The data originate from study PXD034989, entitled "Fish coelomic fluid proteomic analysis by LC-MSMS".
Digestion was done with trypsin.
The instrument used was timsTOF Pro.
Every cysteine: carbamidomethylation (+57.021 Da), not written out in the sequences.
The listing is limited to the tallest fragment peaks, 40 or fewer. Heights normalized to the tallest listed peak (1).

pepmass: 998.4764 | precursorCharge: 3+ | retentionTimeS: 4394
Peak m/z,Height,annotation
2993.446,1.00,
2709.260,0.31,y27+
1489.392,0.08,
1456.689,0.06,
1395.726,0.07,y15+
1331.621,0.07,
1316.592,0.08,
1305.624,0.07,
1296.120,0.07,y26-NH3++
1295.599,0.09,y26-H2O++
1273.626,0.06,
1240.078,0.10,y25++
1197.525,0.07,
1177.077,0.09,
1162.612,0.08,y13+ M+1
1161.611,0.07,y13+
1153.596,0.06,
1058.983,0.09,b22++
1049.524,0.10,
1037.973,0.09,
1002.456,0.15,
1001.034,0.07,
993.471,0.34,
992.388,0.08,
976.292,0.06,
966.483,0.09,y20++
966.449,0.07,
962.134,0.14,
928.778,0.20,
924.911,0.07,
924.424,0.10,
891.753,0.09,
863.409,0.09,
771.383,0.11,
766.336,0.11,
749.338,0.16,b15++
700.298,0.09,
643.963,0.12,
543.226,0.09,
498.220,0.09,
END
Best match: GVGATEEEM[Oxidation]AAAQHVTSFLGGGSATVVSEGK
Posterior probability: 60%
Competing matches: something unlisted (40%)
Observed mass: 2992.407 Da